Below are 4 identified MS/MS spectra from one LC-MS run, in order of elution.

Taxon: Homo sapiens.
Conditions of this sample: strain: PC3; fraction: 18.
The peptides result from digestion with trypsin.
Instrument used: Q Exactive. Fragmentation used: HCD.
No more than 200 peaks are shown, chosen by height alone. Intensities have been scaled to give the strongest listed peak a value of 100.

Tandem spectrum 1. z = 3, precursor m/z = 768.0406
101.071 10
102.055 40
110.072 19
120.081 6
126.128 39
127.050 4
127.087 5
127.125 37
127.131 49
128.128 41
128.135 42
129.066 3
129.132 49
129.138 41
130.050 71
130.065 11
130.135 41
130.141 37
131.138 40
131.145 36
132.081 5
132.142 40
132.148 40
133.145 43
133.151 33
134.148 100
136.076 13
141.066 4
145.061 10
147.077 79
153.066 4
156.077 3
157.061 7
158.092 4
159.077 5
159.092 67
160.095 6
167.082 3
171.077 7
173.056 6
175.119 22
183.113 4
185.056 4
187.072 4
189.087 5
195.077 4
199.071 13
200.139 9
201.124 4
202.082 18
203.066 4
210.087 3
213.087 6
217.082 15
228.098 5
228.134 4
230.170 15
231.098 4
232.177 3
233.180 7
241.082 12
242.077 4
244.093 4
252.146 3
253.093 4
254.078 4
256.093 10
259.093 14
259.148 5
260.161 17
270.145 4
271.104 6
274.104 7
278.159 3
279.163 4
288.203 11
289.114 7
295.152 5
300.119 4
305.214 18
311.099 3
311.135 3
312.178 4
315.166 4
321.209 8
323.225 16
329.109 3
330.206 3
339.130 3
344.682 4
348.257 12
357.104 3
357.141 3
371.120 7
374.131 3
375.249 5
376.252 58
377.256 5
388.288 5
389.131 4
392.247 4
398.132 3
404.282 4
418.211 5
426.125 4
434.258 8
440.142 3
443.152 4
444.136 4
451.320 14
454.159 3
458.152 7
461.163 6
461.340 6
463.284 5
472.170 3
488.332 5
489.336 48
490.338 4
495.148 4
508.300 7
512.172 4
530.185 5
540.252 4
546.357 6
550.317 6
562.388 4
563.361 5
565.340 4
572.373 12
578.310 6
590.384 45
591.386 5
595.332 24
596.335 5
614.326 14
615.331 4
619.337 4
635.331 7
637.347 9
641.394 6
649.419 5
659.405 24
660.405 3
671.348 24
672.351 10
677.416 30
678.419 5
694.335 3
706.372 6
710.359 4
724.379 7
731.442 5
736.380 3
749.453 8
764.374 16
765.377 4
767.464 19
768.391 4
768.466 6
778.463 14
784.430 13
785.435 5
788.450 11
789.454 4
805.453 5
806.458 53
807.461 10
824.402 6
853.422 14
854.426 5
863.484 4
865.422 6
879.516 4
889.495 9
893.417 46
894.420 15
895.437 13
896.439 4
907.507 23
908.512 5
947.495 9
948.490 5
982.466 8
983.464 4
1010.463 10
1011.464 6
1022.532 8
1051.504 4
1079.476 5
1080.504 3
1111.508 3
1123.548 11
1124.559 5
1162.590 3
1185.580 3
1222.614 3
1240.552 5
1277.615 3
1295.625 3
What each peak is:
| m/z | ion |
|---|---|
| 175.119 | y1+ +R |
| 614.326 | y6+ |
| 671.348 | y7+ +G |
| 784.430 | y8+ +L |
| 947.495 | y9+ +Y |
| 392.247 | b1+ +(tmtpro)-S |
| 463.284 | b2+ +A |
| 550.317 | b3+ +S |
| 637.347 | b4+ +S |
| 724.379 | b5+ +S |
| 853.422 | b6+ +E |
| 982.466 | b7+ +E |
| 1111.508 | b8+ +E |
| 1240.552 | b9+ +E |
| 158.092 | y1-NH3+ |
| 619.337 | b4-H2O+ |
| 706.372 | b5-H2O+ |
| 102.055 | immonium E |
| 136.076 | immonium Y |
| 305.214 | intact tag |
| 126.128 | reporter ion |
| 127.125 | reporter ion |
| 127.131 | reporter ion |
| 128.128 | reporter ion |
| 128.135 | reporter ion |
| 129.132 | reporter ion |
| 129.138 | reporter ion |
| 130.135 | reporter ion |
| 130.141 | reporter ion |
| 131.138 | reporter ion |
| 131.145 | reporter ion |
| 132.142 | reporter ion |
| 132.148 | reporter ion |
| 133.145 | reporter ion |
| 133.151 | reporter ion |
| 134.148 | reporter ion |
| 615.331 | y6+ isotope |
| 672.351 | y7+ isotope |
| 785.435 | y8+ isotope |
| 854.426 | b6+ isotope |
| 948.490 | y9+ isotope |
| 983.464 | b7+ isotope |
Matches:
* (tmtpro)-SASSSEEEELYLGPSGPTR as its M+2 isotope - high
Modified residues: a TMTpro tag on the N-terminus | Calculated monoisotopic mass: 2299.1140 Da | Intensity explained: 40% | Cleavages seen: 14 of 18 | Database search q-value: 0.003 | Protein: Biogenesis of lysosome-related organelles complex 1 subunit 3 (BLOC1S3, Q6QNY0) | Residues whose order the peaks leave open: P14-T18
Another precursor seems to contribute: (tmtpro)-ESGGEEWVLDANDSPVHR/3 at m/z 767.71, with y2+ 312.178, y4+ 508.300, b3+ 578.310, y5+ 595.332, b4+ 635.331, y6+ 710.359, b5+ 764.374, y7+ 824.402, b6+ 893.417, y8+ 895.437, y9+ 1010.463, y10+ 1123.548, y11+ 1222.614

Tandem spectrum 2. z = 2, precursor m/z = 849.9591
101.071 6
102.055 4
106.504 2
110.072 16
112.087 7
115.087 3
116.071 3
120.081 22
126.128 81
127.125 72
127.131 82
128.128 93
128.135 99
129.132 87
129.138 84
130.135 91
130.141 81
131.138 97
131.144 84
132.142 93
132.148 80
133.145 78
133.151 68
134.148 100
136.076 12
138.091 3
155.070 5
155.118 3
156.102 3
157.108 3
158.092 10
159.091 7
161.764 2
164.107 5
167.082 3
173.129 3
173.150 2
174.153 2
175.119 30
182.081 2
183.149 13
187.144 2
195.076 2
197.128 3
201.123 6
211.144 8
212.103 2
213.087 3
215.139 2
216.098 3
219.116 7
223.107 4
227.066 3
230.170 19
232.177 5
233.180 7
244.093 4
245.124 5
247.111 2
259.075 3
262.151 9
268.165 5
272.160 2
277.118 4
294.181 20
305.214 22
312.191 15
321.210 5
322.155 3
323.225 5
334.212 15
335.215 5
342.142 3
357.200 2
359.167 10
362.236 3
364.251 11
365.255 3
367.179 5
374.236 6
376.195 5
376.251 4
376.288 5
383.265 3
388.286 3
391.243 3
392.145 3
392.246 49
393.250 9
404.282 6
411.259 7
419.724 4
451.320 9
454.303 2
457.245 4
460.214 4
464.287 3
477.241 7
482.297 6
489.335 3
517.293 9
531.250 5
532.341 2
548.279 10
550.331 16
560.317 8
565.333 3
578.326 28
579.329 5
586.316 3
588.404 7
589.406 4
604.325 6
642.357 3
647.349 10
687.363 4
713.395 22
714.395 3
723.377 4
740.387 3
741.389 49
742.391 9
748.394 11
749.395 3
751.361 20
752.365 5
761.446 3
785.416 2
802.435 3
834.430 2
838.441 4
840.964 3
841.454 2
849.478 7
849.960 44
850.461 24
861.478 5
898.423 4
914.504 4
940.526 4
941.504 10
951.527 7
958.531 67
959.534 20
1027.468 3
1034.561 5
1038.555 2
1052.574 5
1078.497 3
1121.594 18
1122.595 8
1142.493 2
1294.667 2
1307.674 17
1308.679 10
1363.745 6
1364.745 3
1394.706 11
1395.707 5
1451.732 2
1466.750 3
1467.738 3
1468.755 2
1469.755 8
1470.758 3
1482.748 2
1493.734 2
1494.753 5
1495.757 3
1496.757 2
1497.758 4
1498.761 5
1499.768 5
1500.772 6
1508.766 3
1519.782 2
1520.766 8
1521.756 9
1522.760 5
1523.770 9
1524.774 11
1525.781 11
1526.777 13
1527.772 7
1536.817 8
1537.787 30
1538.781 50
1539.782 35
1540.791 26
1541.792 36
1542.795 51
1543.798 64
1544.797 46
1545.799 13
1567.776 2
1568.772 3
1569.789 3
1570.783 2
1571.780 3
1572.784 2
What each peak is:
| m/z | ion |
|---|---|
| 175.119 | y1+ +R |
| 262.151 | y2+ +S |
| 376.195 | y3+ +N |
| 477.241 | y4+ +T |
| 548.279 | y5+ +A |
| 647.349 | y6+ +V |
| 748.394 | y7+ +T |
| 861.478 | y8+ +I |
| 958.531 | y9+ +P |
| 1121.594 | y10+ +Y |
| 1307.674 | y11+ +W |
| 392.246 | b1+ +(tmtpro)-S |
| 578.326 | b2+ +W |
| 741.389 | b3+ +Y |
| 838.441 | b4+ +P |
| 951.527 | b5+ +I |
| 1052.574 | b6+ +T |
| 157.108 | y1-H2O+ |
| 158.092 | y1-NH3+ |
| 245.124 | y2-NH3+ |
| 359.167 | y3-NH3+ |
| 460.214 | y4-NH3+ |
| 531.250 | y5-NH3+ |
| 940.526 | y9-H2O+ |
| 941.504 | y9-NH3+ |
| 560.317 | b2-H2O+ |
| 723.377 | b3-H2O+ |
| 1034.561 | b6-H2O+ |
| 364.251 | a1+ |
| 550.331 | a2+ |
| 713.395 | a3+ |
| 841.454 | prec-NH3++ |
| 849.960 | prec++ |
| 173.129 | internal TV-CO |
| 183.149 | internal PI-CO |
| 187.144 | internal IT-CO |
| 197.128 | internal IT-H2O |
| 201.123 | internal TV |
| 211.144 | internal PI |
| 215.139 | internal IT |
| 216.098 | internal TN |
| 272.160 | internal TVA |
| 294.181 | internal PIT-H2O |
| 312.191 | internal PIT |
| 411.259 | internal PITV |
| 482.297 | internal PITVA |
| 112.087 | immonium R-NH3 |
| 136.076 | immonium Y |
| 159.091 | immonium W |
| 305.214 | intact tag |
| 126.128 | reporter ion |
| 127.125 | reporter ion |
| 127.131 | reporter ion |
| 128.128 | reporter ion |
| 128.135 | reporter ion |
| 129.132 | reporter ion |
| 129.138 | reporter ion |
| 130.135 | reporter ion |
| 130.141 | reporter ion |
| 131.138 | reporter ion |
| 131.144 | reporter ion |
| 132.142 | reporter ion |
| 132.148 | reporter ion |
| 133.145 | reporter ion |
| 133.151 | reporter ion |
| 134.148 | reporter ion |
| 365.255 | a1+ isotope |
| 393.250 | b1+ isotope |
| 579.329 | b2+ isotope |
| 714.395 | a3+ isotope |
| 742.391 | b3+ isotope |
| 749.395 | y7+ isotope |
| 850.461 | prec++ isotope |
| 959.534 | y9+ isotope |
| 1122.595 | y10+ isotope |
| 1308.679 | y11+ isotope |
Matches:
* (tmtpro)-SWYPITVATNSR - very high
Modified residues: a TMTpro tag on the N-terminus | Calculated monoisotopic mass: 1697.9062 Da | Intensity explained: 70% | Cleavages seen: 11 of 11 | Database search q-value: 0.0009 | Protein: Nicotinamide phosphoribosyltransferase (NAMPT, P43490) | Residues whose order the peaks leave open: none

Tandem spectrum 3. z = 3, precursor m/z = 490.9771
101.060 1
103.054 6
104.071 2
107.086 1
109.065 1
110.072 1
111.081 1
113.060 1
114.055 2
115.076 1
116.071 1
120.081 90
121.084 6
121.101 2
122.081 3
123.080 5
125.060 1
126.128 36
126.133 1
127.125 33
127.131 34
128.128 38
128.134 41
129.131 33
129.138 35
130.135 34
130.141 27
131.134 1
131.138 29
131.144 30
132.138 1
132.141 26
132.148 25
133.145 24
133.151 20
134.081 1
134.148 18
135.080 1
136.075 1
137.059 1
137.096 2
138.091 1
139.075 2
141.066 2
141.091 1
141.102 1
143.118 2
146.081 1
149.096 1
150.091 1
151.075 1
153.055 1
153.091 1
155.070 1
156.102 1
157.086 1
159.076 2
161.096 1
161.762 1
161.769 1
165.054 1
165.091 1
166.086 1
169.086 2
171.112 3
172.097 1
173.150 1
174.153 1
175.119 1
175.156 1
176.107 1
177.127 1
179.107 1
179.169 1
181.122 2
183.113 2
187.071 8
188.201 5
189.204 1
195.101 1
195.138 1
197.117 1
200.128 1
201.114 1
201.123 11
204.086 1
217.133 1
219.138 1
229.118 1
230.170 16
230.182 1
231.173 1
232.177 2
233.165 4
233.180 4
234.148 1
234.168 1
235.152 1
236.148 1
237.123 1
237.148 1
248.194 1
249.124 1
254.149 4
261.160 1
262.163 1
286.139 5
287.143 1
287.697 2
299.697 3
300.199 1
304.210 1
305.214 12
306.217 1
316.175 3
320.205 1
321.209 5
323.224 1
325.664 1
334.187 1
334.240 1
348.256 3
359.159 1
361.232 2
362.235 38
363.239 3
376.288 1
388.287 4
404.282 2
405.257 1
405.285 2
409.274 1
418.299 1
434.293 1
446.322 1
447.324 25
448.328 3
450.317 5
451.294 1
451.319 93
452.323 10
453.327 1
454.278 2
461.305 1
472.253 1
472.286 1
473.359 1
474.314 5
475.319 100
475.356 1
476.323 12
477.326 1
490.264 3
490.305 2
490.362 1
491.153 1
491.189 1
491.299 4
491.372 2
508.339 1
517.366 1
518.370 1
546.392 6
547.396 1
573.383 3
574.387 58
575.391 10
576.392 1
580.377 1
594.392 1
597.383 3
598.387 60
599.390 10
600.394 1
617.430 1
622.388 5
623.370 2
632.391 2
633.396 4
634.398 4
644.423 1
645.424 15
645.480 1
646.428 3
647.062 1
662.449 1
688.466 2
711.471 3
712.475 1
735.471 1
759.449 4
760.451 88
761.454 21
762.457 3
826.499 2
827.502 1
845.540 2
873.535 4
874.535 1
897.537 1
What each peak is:
| m/z | ion |
|---|---|
| 451.319 | y1+ +K(tmtpro) |
| 598.387 | y2+ +F |
| 299.697 | y2++ |
| 711.471 | y3+ +L |
| 826.499 | y4+ +D |
| 897.537 | y5+ +A |
| 362.235 | b1+ +(tmtpro)-G |
| 475.319 | b2+ +I |
| 574.387 | b3+ +V |
| 645.424 | b4+ +A |
| 760.451 | b5+ +D |
| 873.535 | b6+ +L |
| 434.293 | y1-NH3+ |
| 580.377 | y2-H2O+ |
| 334.240 | a1+ |
| 447.324 | a2+ |
| 546.392 | a3+ |
| 617.430 | a4+ |
| 845.540 | a6+ |
| 143.118 | internal VA-CO |
| 159.076 | internal AD-CO |
| 171.112 | internal VA |
| 187.071 | internal AD |
| 201.123 | internal DL-CO |
| 229.118 | internal DL |
| 233.165 | internal LF-CO |
| 261.160 | internal LF |
| 286.139 | internal VAD |
| 120.081 | immonium F |
| 305.214 | intact tag |
| 126.128 | reporter ion |
| 126.133 | reporter ion |
| 127.125 | reporter ion |
| 127.131 | reporter ion |
| 128.128 | reporter ion |
| 128.134 | reporter ion |
| 129.131 | reporter ion |
| 129.138 | reporter ion |
| 130.135 | reporter ion |
| 130.141 | reporter ion |
| 131.134 | reporter ion |
| 131.138 | reporter ion |
| 131.144 | reporter ion |
| 132.138 | reporter ion |
| 132.141 | reporter ion |
| 132.148 | reporter ion |
| 133.145 | reporter ion |
| 133.151 | reporter ion |
| 134.148 | reporter ion |
| 121.084 | immonium F isotope |
| 234.168 | internal LF-CO isotope |
| 287.143 | internal VAD isotope |
| 300.199 | y2++ isotope |
| 306.217 | intact tag isotope |
| 363.239 | b1+ isotope |
| 448.328 | a2+ isotope |
| 452.323 | y1+ isotope |
| 453.327 | y1+ 2nd isotope |
| 476.323 | b2+ isotope |
| 477.326 | b2+ 2nd isotope |
| 547.396 | a3+ isotope |
| 575.391 | b3+ isotope |
| 576.392 | b3+ 2nd isotope |
| 599.390 | y2+ isotope |
| 600.394 | y2+ 2nd isotope |
| 646.428 | b4+ isotope |
| 712.475 | y3+ isotope |
| 761.454 | b5+ isotope |
| 762.457 | b5+ 2nd isotope |
| 827.502 | y4+ isotope |
| 874.535 | b6+ isotope |
Matches:
* (tmtpro)-GIVADLFK(tmtpro) - very high
Modified residues: a TMTpro tag on the N-terminus and a TMTpro tag on K8 | Calculated monoisotopic mass: 1469.9103 Da | Intensity explained: 86% | Cleavages seen: 7 of 7 | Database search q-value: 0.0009 | Protein: Electron transfer flavoprotein subunit alpha, mitochondrial (ETFA, P13804) | Residues whose order the peaks leave open: none

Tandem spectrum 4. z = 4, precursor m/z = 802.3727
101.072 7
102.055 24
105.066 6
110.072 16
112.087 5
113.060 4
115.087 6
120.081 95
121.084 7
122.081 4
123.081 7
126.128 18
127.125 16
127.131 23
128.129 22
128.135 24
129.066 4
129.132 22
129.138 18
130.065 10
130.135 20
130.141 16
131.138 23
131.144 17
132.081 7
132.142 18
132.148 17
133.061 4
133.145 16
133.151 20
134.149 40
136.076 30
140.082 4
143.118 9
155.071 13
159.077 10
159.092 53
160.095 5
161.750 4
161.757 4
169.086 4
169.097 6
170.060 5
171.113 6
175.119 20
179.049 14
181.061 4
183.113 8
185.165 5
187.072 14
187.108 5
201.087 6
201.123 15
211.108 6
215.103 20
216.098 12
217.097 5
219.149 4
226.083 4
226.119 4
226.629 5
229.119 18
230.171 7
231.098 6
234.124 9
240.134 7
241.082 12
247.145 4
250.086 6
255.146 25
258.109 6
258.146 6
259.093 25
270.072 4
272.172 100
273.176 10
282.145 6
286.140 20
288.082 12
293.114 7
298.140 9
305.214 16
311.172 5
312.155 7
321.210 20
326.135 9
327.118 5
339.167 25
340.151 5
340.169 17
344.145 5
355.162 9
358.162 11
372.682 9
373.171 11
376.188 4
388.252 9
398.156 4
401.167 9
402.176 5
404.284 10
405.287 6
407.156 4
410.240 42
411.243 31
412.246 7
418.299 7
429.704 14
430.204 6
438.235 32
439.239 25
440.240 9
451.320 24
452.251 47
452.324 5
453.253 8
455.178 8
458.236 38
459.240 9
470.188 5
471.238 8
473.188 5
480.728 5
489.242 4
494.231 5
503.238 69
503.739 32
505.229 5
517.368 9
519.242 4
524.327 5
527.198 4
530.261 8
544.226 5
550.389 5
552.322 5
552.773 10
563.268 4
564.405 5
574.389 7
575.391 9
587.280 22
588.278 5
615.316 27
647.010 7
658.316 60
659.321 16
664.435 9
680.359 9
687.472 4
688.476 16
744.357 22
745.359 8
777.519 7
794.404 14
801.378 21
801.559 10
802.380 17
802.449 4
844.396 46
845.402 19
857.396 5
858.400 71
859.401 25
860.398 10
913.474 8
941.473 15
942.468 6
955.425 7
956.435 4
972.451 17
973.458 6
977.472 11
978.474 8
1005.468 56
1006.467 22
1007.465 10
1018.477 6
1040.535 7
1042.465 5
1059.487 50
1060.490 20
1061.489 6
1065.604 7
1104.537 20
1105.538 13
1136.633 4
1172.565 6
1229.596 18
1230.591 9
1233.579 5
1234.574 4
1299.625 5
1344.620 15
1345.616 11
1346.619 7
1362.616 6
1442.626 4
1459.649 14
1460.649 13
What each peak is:
| m/z | ion |
|---|---|
| 175.119 | y1+ +R |
| 272.172 | y2+ +P |
| 458.236 | y4+ +GE |
| 587.280 | y5+ +E |
| 658.316 | y6+ +A |
| 844.396 | y7+ +W |
| 972.451 | y8+ +Q |
| 1059.487 | y9+ +S |
| 1172.565 | y10+ +I |
| 1229.596 | y11+ +G |
| 1344.620 | y12+ +N(deam) |
| 1459.649 | y13+ +D |
| 452.251 | b1+ +(tmtpro)-M(ox) |
| 615.316 | b2+ +Y |
| 744.357 | b3+ +E |
| 858.400 | b4+ +N |
| 1005.468 | b5+ +F |
| 1104.537 | b6+ +V |
| 1233.579 | b7+ +E |
| 1362.616 | b8+ +E |
| 255.146 | y2-NH3+ |
| 955.425 | y8-NH3+ |
| 1042.465 | y9-NH3+ |
| 1442.626 | y13-NH3+ |
| 680.359 | b3-CH4SO+ |
| 794.404 | b4-CH4SO+ |
| 941.473 | b5-CH4SO+ |
| 1040.535 | b6-CH4SO+ |
| 977.472 | a5+ |
| 143.118 | internal AV-CO |
| 159.077 | internal DA-CO |
| 171.113 | internal AV |
| 183.113 | internal IS-H2O |
| 187.072 | internal DA |
| 187.108 | internal VD-CO |
| 201.087 | internal AE |
| 201.123 | internal IS |
| 211.108 | internal VE-H2O |
| 215.103 | internal VD |
| 216.098 | internal SQ |
| 219.149 | internal FV-CO |
| 229.119 | internal VE |
| 231.098 | internal EE-CO |
| 240.134 | internal GIS-H2O |
| 241.082 | internal EE-H2O |
| 247.145 | internal FV |
| 258.109 | internal AEG |
| 258.146 | internal GIS |
| 259.093 | internal EE |
| 286.140 | internal VDA |
| 288.082 | internal DN(deam)G |
| 293.114 | internal YE |
| 326.135 | internal EVD-H2O |
| 340.151 | internal VEE-H2O |
| 344.145 | internal EVD |
| 358.162 | internal VEE |
| 373.171 | internal N(deam)GIS |
| 376.188 | internal FVE |
| 401.167 | internal DAVD |
| 402.176 | internal SQW |
| 407.156 | internal YEN |
| 473.188 | internal EEVD |
| 505.229 | internal FVEE |
| 101.072 | immonium Q |
| 102.055 | immonium E |
| 112.087 | immonium R-NH3 |
| 120.081 | immonium F |
| 136.076 | immonium Y |
| 159.092 | immonium W |
| 305.214 | intact tag |
| 126.128 | reporter ion |
| 127.125 | reporter ion |
| 127.131 | reporter ion |
| 128.129 | reporter ion |
| 128.135 | reporter ion |
| 129.132 | reporter ion |
| 129.138 | reporter ion |
| 130.135 | reporter ion |
| 130.141 | reporter ion |
| 131.138 | reporter ion |
| 131.144 | reporter ion |
| 132.142 | reporter ion |
| 132.148 | reporter ion |
| 133.145 | reporter ion |
| 133.151 | reporter ion |
| 134.149 | reporter ion |
| 121.084 | immonium F isotope |
| 160.095 | immonium W isotope |
| 273.176 | y2+ isotope |
| 453.253 | b1+ isotope |
| 459.240 | y4+ isotope |
| 588.278 | y5+ isotope |
| 659.321 | y6+ isotope |
| 745.359 | b3+ isotope |
| 845.402 | y7+ isotope |
| 859.401 | b4+ isotope |
| 860.398 | b4+ 2nd isotope |
| 956.435 | y8-NH3+ isotope |
| 973.458 | y8+ isotope |
| 978.474 | a5+ isotope |
| 1006.467 | b5+ isotope |
| 1007.465 | b5+ 2nd isotope |
| 1060.490 | y9+ isotope |
| 1061.489 | y9+ 2nd isotope |
| 1105.538 | b6+ isotope |
| 1230.591 | y11+ isotope |
| 1234.574 | b7+ isotope |
| 1345.616 | y12+ isotope |
| 1346.619 | y12+ 2nd isotope |
| 1460.649 | y13+ isotope |
Matches:
* (tmtpro)-M(ox)YENFVEEVDAVDN(deam)GISQWAEGEPR as its M+1 isotope - high
Modified residues: a TMTpro tag on the N-terminus, oxidation on M1 and deamidation on N14 | Calculated monoisotopic mass: 3204.4518 Da | Intensity explained: 68% | Cleavages seen: 20 of 24 | Protein: MYG1 exonuclease (MYG1, Q9HB07) | Residues whose order the peaks leave open: V9-V12, G22-E23